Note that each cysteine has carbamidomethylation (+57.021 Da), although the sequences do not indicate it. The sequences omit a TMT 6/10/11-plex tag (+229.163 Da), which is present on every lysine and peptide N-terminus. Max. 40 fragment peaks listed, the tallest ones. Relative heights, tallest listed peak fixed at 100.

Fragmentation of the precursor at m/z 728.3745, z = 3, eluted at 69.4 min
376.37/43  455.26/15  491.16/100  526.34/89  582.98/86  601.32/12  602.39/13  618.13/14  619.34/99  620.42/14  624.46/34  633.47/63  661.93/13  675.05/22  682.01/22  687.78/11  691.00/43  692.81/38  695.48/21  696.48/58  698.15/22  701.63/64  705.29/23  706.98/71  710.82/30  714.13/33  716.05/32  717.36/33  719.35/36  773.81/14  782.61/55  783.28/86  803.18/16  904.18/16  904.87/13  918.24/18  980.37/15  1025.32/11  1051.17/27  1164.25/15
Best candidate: QQEM(ox)M(ox)AALTDAIQDK
Chance of being right: 99%
Modifications: oxidation on M4 and oxidation on M5
Elemental formula: C85[13C]8H157N21[15N]2O32S2
Explained intensity: 61%
Source protein: Stalled ribosome sensor GCN1 (GCN1, Q92616)
Organism: Homo sapiens
Measured neutral mass: 2182.102 Da
Order not shown by the fragments: Q1-M5, A11-I12
Matched peaks: y_1 at 376.37, y_2 at 491.16, y_3 at 619.34, y_5 at 803.18, y_6 at 918.24, y_9²⁺ at 602.39, b_5²⁺ at 455.26, b_6 at 980.37, b_7 at 1051.17, b_7²⁺ at 526.34, b_8 at 1164.25, b_8²⁺ at 582.98, b_9²⁺ at 633.47, b_10²⁺ at 691.00, b_12²⁺ at 783.28, y_3-H2O at 601.32, b_9-H2O²⁺ at 624.46, b_10-H2O²⁺ at 682.01, b_11-H2O²⁺ at 717.36, b_12-H2O²⁺ at 773.81, b_14²⁺ or y_14-H2O²⁺ at 904.18, y_3 iso1 at 620.42

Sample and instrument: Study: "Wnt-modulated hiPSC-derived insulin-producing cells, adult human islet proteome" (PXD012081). Source organism: Homo sapiens. The sample: run type: fraction series; material: hiPSC-derived pancreatic endocrine cells and adult pancreatic islets (mixed in TMT pool); extract: basic pH reversed-phase peptide fraction. The digesting enzyme was trypsin. MS instrument: Orbitrap Fusion | fragmentation: CID. Fragment tolerance: 0.5 m/z.